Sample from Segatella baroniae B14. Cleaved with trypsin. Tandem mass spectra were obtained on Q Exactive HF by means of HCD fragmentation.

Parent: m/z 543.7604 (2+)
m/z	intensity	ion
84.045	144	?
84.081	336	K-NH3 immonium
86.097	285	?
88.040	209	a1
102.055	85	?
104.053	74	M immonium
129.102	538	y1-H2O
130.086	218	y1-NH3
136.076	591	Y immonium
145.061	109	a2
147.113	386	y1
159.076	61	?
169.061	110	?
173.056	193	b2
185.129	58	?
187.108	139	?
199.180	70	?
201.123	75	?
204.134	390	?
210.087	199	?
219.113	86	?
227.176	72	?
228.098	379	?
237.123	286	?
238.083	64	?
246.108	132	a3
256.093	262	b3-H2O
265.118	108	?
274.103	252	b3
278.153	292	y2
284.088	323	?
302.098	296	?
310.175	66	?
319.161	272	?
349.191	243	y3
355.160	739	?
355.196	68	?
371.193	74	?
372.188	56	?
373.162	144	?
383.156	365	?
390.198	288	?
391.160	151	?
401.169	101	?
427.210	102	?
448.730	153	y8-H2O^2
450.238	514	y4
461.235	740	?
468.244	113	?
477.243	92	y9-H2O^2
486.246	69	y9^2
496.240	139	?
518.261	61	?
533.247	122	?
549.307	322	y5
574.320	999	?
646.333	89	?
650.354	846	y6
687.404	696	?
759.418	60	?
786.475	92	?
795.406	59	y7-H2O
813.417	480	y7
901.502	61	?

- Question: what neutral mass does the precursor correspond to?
  Applying (m/z − 1.00728) × 2 yields 1085.506 Da.

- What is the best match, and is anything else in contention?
  1) DGTYTVTAMK 0.99
Probable co-eluting peptide: EGDVIIAADGK, charge 2, m/z 544.28; its peaks: y2 (204.134); b3 (302.098); y3 (319.161); y4 (390.198); b4 (401.169); y5 (461.235); y6 (574.320); y7 (687.404); y8 (786.475); y9 (901.502)